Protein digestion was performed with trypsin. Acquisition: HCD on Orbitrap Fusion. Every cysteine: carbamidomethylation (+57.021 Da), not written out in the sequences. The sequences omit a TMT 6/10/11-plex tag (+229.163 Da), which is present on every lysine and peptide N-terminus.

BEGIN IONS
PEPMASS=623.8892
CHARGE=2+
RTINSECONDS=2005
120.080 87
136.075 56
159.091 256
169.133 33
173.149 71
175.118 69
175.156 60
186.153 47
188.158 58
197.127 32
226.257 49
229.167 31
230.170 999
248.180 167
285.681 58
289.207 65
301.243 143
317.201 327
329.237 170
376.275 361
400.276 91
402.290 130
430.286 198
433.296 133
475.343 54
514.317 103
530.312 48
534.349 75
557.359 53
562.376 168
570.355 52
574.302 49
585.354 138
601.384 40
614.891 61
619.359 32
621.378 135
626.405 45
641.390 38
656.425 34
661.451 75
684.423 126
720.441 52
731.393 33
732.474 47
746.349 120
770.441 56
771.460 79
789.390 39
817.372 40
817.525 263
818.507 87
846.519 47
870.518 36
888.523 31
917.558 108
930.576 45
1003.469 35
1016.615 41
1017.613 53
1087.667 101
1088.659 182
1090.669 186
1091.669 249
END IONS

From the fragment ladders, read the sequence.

Precursor at m/z 623.8892 and 2+, hence neutral mass 1245.764 Da.

y fragments, read from the C-terminus, starting with one water and one proton (19.018):
y1 376.275: +357.257 = K(+229.16)
y3 534.349: +158.074 = a gap consistent with A + S, or G + T
y4 621.378: +87.029 = S
y5 720.441: +99.063 = V
y7 930.576: +210.135 = a gap consistent with L/I + P
Intact peptide (MH+) less the final y ion: 316.20 = S with the terminal +229.16

Start at 1.007 (a proton) and follow the b series from the N-terminus:
b1 317.201: +316.194 = S with the terminal +229.16
b2 430.286: +113.085 = L/I
b4 626.405: +196.119 = a gap consistent with P + V

Between the cleavages of b 430.286 and y 720.441, by the precursor mass: 97.05 = P

These steps get as far as SLPVS(158.074 Da)K, leaving the gaps open. L stands for leucine or isoleucine, which have the same mass.

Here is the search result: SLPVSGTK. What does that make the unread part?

GT accounts for the 158.074 gap (calc. 158.069).
Whole peptide: calculated 1245.770 Da, measured 1245.764.

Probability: 98%
Interpreted peaks:
ion	m/z
y1	376.28
y3	534.35
y4	621.38
y5	720.44
y7	930.58
b1	317.20
b2	430.29
b4	626.41
a1	289.21
a2	402.29
precursor-H2O^2	614.89
tag ion	230.17